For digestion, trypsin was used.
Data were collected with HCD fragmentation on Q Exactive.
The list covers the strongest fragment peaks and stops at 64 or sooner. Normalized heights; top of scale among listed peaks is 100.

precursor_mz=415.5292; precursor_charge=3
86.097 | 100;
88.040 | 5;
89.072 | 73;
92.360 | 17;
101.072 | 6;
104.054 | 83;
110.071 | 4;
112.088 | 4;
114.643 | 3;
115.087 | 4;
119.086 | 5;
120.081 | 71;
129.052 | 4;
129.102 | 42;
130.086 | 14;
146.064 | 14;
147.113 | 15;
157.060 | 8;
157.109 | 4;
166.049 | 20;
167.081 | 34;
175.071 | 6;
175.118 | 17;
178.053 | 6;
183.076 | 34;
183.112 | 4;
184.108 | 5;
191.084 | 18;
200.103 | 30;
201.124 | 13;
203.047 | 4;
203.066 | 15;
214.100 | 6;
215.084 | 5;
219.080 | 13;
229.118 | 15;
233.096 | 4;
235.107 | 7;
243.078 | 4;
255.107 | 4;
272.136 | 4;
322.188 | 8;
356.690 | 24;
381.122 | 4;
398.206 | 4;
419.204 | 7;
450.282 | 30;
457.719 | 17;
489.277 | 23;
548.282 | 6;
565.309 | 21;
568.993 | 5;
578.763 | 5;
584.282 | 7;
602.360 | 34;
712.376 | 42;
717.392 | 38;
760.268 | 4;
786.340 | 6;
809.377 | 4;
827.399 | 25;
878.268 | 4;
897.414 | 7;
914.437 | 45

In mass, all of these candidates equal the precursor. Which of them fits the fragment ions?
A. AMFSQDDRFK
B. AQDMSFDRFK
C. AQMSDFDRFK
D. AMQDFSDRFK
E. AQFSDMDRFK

Answer: C

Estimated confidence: 0.99
Assignments: immonium D = 88.040; immonium Q = 101.072; immonium M = 104.054; immonium R-NH3 = 112.088; immonium F = 120.081; y1-H2O = 129.102; y1-NH3 = 130.086; y1 = 147.113; SD-CO internal = 175.071; b2-NH3 = 183.076; MS-CO internal = 191.084; b2 = 200.103; SD internal = 203.066; MS internal = 219.080; DR internal = 272.136; y5++ = 356.690; FDR internal = 419.204; y3 = 450.282; y7++ = 457.719; y4-NH3 = 548.282; y4 = 565.309; y9-NH3++ = 578.763; y5 = 712.376; y6 = 827.399; y7-NH3 = 897.414; y7 = 914.437